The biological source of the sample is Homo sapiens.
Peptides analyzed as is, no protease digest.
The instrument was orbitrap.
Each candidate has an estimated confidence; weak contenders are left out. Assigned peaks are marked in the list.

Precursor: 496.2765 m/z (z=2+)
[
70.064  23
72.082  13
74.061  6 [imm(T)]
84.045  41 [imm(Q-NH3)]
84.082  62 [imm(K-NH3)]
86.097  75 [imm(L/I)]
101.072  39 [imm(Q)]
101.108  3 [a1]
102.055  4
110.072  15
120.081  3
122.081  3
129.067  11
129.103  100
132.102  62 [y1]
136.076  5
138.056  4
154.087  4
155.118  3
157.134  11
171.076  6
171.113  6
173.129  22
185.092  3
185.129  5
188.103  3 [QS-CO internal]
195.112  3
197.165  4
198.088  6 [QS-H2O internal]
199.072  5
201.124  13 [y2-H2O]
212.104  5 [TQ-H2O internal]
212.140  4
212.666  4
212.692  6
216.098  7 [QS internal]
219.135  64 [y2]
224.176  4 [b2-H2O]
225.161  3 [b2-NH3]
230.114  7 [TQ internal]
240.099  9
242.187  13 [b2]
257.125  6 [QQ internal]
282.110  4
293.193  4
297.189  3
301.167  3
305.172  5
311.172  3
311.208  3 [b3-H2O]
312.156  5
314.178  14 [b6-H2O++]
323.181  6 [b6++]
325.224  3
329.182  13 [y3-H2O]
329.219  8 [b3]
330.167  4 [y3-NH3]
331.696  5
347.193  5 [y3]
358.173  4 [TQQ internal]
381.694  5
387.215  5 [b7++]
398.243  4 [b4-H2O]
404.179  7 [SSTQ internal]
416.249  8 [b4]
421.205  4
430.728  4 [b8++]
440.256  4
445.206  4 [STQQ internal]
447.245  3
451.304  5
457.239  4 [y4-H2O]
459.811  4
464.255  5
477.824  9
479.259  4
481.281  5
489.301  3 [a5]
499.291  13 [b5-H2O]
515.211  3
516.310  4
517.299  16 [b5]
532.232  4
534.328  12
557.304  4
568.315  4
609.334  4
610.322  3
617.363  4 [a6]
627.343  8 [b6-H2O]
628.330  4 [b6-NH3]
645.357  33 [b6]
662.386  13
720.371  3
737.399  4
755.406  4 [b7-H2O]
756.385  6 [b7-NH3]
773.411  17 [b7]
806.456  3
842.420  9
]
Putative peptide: KLSSTQQSL
Probability correct: 0.99
Elemental formula: C41H74N12O16 | Error: +3.9 ppm | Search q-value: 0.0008 | Protein's organism: Homo sapiens